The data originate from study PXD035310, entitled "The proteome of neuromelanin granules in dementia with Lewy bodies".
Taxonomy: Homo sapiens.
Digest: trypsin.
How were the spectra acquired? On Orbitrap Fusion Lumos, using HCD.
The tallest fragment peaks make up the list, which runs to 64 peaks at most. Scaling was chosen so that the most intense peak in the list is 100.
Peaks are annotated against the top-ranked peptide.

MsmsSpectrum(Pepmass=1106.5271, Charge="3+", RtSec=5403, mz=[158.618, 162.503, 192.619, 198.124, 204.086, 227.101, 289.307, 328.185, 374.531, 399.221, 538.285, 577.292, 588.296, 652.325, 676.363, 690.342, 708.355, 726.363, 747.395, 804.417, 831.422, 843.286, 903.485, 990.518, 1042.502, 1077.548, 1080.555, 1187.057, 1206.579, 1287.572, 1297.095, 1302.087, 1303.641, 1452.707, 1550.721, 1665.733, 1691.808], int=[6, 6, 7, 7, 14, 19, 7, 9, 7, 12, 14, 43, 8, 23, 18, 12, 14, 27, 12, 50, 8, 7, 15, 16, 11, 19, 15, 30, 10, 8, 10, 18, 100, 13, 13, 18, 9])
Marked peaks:
577.292: y5+
676.363: y6+
747.395: y7+
804.417: y8+
903.485: y9+
990.518: y10+
1077.548: y11+
1206.579: y12+
1303.641: y13+
652.325: y13++
1665.733: y16+
726.363: b7+
1080.555: b11+
1452.707: b15+
708.355: b7-H2O+
227.101: PE internal
399.221: TLPS internal
538.285: PEPTL internal
Rank 1: STPEPTLPSAVATEASLDSC[Carbamidomethyl]PESSVGAVSSLDR (fairly confident)
Modifications: carbamidomethylation on C20; Precursor mass error: -0.7 ppm; Explained intensity: 69%; Protein's organism: Homo sapiens; Measured neutral mass: 3316.559 Da; Stretches of unproven order: S1-L7, P8-V11, A12-A15, S16-L17, D18-C20, S29-R33